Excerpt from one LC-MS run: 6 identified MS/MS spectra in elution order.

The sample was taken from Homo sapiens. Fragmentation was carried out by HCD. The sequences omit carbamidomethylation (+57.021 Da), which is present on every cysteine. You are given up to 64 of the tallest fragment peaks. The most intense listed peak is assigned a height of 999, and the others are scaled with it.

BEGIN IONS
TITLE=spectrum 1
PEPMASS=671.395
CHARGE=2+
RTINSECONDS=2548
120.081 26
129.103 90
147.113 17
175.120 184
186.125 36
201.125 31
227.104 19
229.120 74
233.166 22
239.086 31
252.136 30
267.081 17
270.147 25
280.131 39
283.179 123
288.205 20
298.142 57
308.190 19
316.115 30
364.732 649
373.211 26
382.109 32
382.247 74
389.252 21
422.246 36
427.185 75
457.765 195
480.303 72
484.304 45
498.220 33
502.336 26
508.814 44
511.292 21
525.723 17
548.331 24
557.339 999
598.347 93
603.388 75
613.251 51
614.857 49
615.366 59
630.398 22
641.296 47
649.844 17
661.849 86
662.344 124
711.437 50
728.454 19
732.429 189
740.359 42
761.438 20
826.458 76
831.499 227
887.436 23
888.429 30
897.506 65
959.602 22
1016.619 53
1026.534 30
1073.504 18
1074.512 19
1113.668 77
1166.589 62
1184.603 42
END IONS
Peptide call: IDPGKVETLTIR
Estimated confidence: 0.99
Peak assignments: y1 175.120; int. GK 186.125; a2 201.125; b2 229.120; int. PGK 283.179; y2 288.205; int. PGKV 382.247; y3 389.252; y8++ 480.303; y4 502.336; y9++ 508.814; b5 511.292; y10-H2O++ 548.331; y10++ 557.339; y5 603.388; y11++ 614.857; y6 732.429; y7 831.499; y8 959.602; y9 1016.619; y10 1113.668

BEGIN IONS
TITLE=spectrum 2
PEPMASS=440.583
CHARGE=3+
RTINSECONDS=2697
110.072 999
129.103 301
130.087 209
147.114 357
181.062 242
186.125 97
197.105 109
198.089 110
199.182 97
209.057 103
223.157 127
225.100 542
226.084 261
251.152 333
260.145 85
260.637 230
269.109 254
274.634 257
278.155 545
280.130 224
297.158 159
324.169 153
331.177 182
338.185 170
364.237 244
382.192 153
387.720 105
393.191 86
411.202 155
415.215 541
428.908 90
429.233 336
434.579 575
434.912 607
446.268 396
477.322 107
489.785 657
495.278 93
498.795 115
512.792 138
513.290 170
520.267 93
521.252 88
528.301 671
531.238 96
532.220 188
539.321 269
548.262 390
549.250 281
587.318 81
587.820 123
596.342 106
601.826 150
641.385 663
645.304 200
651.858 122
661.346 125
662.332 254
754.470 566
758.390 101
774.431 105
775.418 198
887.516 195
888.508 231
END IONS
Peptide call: QNVSHLILHMK
Estimated confidence: 0.99
Peak assignments: imm. H 110.072; y1-H2O 129.103; y1-NH3 130.087; y1 147.114; int. HL-CO 223.157; b2-H2O 225.100; b2-NH3 226.084; int. HL 251.152; y2-H2O 260.145; int. HM 269.109; b5-H2O++ 274.634; y2 278.155; b3-H2O 324.169; b6-H2O++ 331.177; int. SHL 338.185; int. HLI 364.237; int. LHM 382.192; b7-H2O++ 387.720; b4-H2O 411.202; y3 415.215; precursor-H2O+++ 434.579; precursor-NH3+++ 434.912; y7++ 446.268; int. HLIL 477.322; y8++ 489.785; int. ILHM 495.278; b9-H2O++ 512.792; b9-H2O++ 13C 513.290; y4 528.301; y9++ 539.321; b5-H2O 548.262; b5-NH3 549.250; b10++ 587.318; y10++ 596.342; y5 641.385; b6-H2O 661.346; b6-NH3 662.332; y6 754.470; b7-H2O 774.431; b7-NH3 775.418; b8-H2O 887.516; b8-NH3 888.508

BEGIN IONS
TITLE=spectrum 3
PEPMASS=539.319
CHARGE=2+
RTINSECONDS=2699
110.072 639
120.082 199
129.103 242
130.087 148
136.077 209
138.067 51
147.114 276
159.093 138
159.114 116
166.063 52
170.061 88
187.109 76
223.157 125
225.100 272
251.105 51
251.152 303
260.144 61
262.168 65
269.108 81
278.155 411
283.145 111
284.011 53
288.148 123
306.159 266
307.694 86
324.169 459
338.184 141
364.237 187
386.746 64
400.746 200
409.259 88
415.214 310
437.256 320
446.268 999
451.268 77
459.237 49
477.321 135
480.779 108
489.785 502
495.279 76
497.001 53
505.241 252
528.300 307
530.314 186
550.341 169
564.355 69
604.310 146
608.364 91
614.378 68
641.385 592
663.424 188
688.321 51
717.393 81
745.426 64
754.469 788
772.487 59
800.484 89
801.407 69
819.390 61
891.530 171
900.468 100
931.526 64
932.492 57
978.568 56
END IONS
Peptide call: VSHLILHMK
Estimated confidence: 0.99
Peak assignments: imm. H 110.072; y1-H2O 129.103; y1-NH3 130.087; y1 147.114; a2 159.114; b2 187.109; int. HL-CO 223.157; int. SH 225.100; int. HL 251.152; y2-H2O 260.144; int. HM 269.108; y2 278.155; b3-H2O 306.159; b3 324.169; int. SHL 338.184; int. HLI 364.237; b7++ 400.746; a4 409.259; y3 415.214; b4 437.256; y7++ 446.268; int. SHLI 451.268; int. HLIL 477.321; y8-H2O++ 480.779; y8++ 489.785; int. ILHM 495.279; y4 528.300; precursor-H2O++ 530.314; b5 550.341; y5 641.385; b6 663.424; y6 754.469; a7 772.487; b7 800.484; y7 891.530; b8 931.526; y8 978.568

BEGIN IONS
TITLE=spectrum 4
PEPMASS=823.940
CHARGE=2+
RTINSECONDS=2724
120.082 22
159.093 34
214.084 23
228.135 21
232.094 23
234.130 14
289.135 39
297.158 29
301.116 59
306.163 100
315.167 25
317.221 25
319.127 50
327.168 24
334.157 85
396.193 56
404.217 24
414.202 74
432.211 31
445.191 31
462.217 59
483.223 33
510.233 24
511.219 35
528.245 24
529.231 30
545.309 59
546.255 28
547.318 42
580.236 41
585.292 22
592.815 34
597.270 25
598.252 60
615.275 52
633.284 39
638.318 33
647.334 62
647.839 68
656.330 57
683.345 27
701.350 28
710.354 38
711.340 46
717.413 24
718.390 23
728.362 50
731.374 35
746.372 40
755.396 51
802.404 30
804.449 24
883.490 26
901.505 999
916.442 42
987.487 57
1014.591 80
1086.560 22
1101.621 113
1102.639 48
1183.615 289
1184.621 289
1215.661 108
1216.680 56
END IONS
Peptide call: SSGSLNSIPSGLTEAVK
Estimated confidence: 0.99
Peak assignments: b3-H2O 214.084; int. LN 228.135; b3 232.094; int. SLN-H2O 297.158; b4-H2O 301.116; int. SLN 315.167; y3 317.221; b4 319.127; a5 404.217; b5-H2O 414.202; b5 432.211; b6-H2O 528.245; b6-NH3 529.231; b6 546.255; y5 547.318; int. PSGLTE 585.292; b7-H2O 615.275; b7 633.284; y7 717.413; b8-H2O 728.362; b8 746.372; y8 804.449; y9-H2O 883.490; y9 901.505; b11 987.487; y10 1014.591; y11 1101.621; b13-H2O 1183.615; b13-H2O 13C 1184.621; y12 1215.661

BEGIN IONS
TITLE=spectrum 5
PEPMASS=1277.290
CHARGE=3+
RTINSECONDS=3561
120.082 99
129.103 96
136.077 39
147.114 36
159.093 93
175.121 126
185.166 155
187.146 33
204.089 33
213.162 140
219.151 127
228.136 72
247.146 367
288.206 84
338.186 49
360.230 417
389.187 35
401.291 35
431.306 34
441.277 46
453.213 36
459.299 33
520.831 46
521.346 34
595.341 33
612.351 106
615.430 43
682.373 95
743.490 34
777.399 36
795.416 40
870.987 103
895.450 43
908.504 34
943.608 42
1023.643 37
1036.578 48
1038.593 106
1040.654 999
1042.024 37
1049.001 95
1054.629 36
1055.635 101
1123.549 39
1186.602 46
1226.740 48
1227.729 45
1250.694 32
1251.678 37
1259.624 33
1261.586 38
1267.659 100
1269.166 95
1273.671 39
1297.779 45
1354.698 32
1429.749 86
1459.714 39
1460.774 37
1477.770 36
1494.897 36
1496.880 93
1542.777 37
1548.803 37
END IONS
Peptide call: YLDLSENLM(+15.99)VEEYLKNSACEDAWPSLQTLILR
Estimated confidence: 0.90
Peak assignments: imm. Y 136.077; imm. W 159.093; y1 175.121; y2 288.206; y3 401.291; y9++ 520.831; y5 615.430; y6 743.490; y8 943.608; y9-NH3 1023.643; y9 1040.654; y10 1226.740; b11-CH4SO 1259.624; y11 1297.779

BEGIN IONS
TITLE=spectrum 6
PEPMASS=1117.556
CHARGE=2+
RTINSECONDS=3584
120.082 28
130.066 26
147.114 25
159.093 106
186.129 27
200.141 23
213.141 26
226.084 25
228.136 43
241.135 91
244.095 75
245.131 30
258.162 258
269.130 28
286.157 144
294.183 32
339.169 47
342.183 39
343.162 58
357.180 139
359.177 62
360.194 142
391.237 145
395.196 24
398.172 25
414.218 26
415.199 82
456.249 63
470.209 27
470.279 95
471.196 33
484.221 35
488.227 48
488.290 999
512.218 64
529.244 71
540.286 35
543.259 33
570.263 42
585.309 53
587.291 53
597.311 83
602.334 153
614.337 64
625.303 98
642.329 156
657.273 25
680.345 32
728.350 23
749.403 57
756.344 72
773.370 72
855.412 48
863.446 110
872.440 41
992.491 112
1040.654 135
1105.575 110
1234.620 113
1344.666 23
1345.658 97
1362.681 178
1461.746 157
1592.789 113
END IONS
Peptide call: WVENLMVQELENFNPPFK
Estimated confidence: 0.99
Peak assignments: imm. F 120.082; y1 147.114; imm. W 159.093; int. NL-CO 200.141; int. EN-H2O 226.084; int. NL 228.136; int. EN 244.095; int. LM 245.131; a2 258.162; b2 286.157; y2 294.183; int. ENL-H2O 339.169; int. PPF 342.183; int. VEN 343.162; int. ENL 357.180; int. NLM 359.177; y3 391.237; b3 415.199; int. VENL 456.249; y4-H2O 470.279; y4 488.290; b4-NH3 512.218; b4 529.244; y5-NH3 585.309; y5 602.334; a5 614.337; b5-NH3 625.303; b5 642.329; y6 749.403; b6-NH3 756.344; b6 773.370; b7-NH3 855.412; y7 863.446; b7 872.440; y8 992.491; y9 1105.575; y10 1234.620; y11-H2O 1344.666; y11-NH3 1345.658; y11 1362.681; y12 1461.746; y13 1592.789